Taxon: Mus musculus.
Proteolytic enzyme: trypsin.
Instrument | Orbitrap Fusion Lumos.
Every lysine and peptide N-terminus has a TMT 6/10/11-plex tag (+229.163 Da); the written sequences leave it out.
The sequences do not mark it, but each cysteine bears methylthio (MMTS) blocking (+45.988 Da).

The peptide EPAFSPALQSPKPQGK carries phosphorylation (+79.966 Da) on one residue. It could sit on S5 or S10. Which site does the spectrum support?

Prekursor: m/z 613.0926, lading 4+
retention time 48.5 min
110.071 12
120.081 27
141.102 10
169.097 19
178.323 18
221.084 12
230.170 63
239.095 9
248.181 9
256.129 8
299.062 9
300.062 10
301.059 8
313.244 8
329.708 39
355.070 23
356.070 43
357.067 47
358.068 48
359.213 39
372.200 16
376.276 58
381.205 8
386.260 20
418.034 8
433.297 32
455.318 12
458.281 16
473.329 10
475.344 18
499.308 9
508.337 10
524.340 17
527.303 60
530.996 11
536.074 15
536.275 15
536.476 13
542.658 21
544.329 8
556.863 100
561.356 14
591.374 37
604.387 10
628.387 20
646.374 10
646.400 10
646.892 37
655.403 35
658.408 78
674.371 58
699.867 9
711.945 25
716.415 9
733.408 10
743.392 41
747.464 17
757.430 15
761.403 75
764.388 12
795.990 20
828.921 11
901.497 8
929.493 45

Placement on S10 fits b5 at 761.403 and b7 at 929.493; placement on S5 does not. EPAFSPALQS(+79.97)PKPQGK, modified at S10.

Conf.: 99%
Labelled peaks: {"y1": 376.276, "y2": 433.297, "y3": 561.356, "y4": 658.408, "y4++": 329.708, "y5++": 508.337, "y6++": 556.863, "b1": 359.213, "b3": 527.303, "b4": 674.371, "b5": 761.403, "b7": 929.493, "y3-NH3": 544.329, "y7-H3PO4++": 591.374, "y8-H3PO4++": 655.403, "y9-H3PO4++": 711.945, "y10-H3PO4++": 747.464, "y11-H3PO4++": 795.990, "b5-H2O": 743.392, "a3": 499.308, "a4": 646.374, "a5": 733.408, "a7": 901.497, "internal-PA-CO": 141.102, "internal-PA": 169.097, "internal-SPA": 256.129, "internal-PK": 455.318, "imm(F)": 120.081, "tag ion": 230.170}